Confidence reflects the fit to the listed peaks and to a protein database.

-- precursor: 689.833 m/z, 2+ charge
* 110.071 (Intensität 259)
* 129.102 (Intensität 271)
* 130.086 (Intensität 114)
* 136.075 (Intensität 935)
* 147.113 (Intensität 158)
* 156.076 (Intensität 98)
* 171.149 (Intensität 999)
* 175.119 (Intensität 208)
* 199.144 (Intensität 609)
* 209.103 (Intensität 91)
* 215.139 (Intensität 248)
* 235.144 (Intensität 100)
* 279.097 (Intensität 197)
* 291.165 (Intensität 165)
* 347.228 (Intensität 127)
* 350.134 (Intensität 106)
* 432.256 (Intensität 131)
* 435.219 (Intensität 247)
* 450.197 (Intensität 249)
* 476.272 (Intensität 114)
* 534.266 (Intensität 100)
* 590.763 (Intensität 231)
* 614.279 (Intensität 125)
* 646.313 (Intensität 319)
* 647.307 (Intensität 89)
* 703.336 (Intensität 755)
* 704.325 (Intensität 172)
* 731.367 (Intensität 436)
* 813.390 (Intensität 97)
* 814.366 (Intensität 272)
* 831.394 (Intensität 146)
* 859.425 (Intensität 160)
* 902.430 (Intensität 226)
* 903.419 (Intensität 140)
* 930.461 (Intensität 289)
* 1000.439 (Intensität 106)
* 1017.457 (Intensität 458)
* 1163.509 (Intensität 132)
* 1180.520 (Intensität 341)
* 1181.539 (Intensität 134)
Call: VVYN(+0.98)AQGPNGSSGK (secure)
Formula: C58H91N17O22
Calculated monoisotopic mass: 1377.6525 Da
Intensity explained: 66%
Bond coverage: 9 of 13
Protein match: Ras-related protein Rab-27B (RAB27B, O00194)
Taxon: Homo sapiens
Precursor neutral mass: 1377.651 Da
Peak assignments: 147.113: y1; 291.165: y3; 435.219: y5; 646.313: y7; 703.336: y8; 831.394: y9; 902.430: y10; 1017.457: y11; 1180.520: y12; 590.763: y12++; 199.144: b2; 129.102: y1-H2O; 130.086: y1-NH3; 814.366: y9-NH3; 1000.439: y11-NH3; 171.149: a2; 279.097: int. YN(+0.98); 350.134: int. YN(+0.98)A; 136.075: Imm-Y

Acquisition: organism=Homo sapiens. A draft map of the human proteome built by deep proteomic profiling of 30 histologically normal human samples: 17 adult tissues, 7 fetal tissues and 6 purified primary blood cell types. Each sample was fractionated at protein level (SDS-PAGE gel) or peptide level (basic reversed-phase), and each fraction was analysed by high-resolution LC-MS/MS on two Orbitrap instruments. Sample details: clinical group: histologically normal; time: adult; material: platelets; extract: SDS-PAGE gel protein fractionation; method: gel fractionation, LTQ Orbitrap Elite; fraction: 17. Proteolysis was carried out with trypsin. The data were collected using HCD fragmentation.